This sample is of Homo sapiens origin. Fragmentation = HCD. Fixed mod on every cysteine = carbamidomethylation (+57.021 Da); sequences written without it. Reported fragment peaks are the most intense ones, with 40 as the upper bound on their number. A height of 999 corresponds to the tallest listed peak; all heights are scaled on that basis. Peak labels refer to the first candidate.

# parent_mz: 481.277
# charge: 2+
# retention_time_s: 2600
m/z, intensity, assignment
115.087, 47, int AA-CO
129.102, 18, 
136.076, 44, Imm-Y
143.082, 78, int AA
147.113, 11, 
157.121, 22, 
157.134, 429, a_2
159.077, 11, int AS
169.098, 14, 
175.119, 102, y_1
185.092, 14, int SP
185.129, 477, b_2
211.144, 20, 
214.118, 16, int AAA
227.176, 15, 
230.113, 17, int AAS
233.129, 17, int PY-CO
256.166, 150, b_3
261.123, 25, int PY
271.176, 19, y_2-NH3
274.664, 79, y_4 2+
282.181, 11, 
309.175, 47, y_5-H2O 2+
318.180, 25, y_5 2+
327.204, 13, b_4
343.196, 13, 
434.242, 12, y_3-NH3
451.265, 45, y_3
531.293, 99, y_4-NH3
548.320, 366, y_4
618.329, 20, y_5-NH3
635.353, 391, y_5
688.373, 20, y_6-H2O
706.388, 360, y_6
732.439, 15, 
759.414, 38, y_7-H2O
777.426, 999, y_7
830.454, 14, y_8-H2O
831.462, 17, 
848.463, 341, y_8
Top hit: LAAASPYIR, near certain, 99%
Modified residues: none | Calculated monoisotopic mass: 960.5393 Da | Explained intensity: 97% | Cleavages seen: 7 of 8 | From protein: Gigaxonin (GAN, Q9H2C0) | Observed mass: 960.539 Da